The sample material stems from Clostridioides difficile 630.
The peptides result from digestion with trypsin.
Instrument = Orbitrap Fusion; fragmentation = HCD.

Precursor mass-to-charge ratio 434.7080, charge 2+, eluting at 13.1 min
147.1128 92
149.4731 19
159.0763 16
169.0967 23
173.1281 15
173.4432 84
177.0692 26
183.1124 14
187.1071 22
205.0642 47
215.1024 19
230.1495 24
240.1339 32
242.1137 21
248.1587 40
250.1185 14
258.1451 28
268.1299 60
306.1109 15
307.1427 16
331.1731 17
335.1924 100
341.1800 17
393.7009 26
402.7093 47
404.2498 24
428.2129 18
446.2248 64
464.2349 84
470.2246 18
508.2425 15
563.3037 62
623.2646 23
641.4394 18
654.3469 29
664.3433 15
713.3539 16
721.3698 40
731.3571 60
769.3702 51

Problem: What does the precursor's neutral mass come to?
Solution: 867.401 Da, obtained as 2 × (m/z − 1.00728).

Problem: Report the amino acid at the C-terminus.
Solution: Lysine, i.e. K.

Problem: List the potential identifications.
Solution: M(+15.99)GTVESTK (0.99)

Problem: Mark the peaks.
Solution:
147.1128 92 y1+
149.4731 19 unknown
159.0763 16 internal GT
169.0967 23 unknown
173.1281 15 unknown
173.4432 84 unknown
177.0692 26 a2+
183.1124 14 unknown
187.1071 22 unknown
205.0642 47 b2+
215.1024 19 unknown
230.1495 24 y2-H2O+
240.1339 32 internal GTV-H2O
242.1137 21 b3-CH4SO+
248.1587 40 y2+
250.1185 14 unknown
258.1451 28 internal GTV
268.1299 60 unknown
306.1109 15 b3+
307.1427 16 unknown
331.1731 17 unknown
335.1924 100 y3+
341.1800 17 b4-CH4SO+
393.7009 26 unknown
402.7093 47 p-CH4SO++
404.2498 24 unknown
428.2129 18 unknown
446.2248 64 y4-H2O+
464.2349 84 y4+
470.2246 18 b5-CH4SO+
508.2425 15 unknown
563.3037 62 y5+
623.2646 23 unknown
641.4394 18 unknown
654.3469 29 unknown
664.3433 15 unknown
713.3539 16 unknown
721.3698 40 y7+
731.3571 60 unknown
769.3702 51 unknown

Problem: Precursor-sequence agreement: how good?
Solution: The expected m/z is 434.7077, making the error +0.8 ppm.